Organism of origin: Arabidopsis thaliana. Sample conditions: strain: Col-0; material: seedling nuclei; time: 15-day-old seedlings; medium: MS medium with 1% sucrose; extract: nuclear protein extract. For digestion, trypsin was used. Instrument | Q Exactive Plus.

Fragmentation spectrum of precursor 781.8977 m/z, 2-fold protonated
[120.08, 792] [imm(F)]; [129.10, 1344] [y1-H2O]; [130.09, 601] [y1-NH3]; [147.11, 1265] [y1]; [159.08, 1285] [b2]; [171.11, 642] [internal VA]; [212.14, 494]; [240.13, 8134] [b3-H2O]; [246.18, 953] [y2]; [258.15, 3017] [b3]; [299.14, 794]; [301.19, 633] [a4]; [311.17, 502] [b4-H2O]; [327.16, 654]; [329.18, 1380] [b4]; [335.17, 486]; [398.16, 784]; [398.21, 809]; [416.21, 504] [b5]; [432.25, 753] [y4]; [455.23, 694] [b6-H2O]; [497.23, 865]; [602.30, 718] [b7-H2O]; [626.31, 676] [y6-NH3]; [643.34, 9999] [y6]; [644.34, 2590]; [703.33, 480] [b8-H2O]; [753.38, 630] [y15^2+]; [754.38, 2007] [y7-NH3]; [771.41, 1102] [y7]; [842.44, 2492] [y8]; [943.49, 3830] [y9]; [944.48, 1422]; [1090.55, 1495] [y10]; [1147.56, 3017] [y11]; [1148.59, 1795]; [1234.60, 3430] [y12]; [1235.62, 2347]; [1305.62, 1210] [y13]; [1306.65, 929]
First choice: GTVASGFTAQPNGEVK [confident]
Modifications: none; Error: +4.6 ppm; Backbone bonds with an ion: 13 of 15; Observed mass: 1561.781 Da; Order not shown by the fragments: P11-N12, G13-E14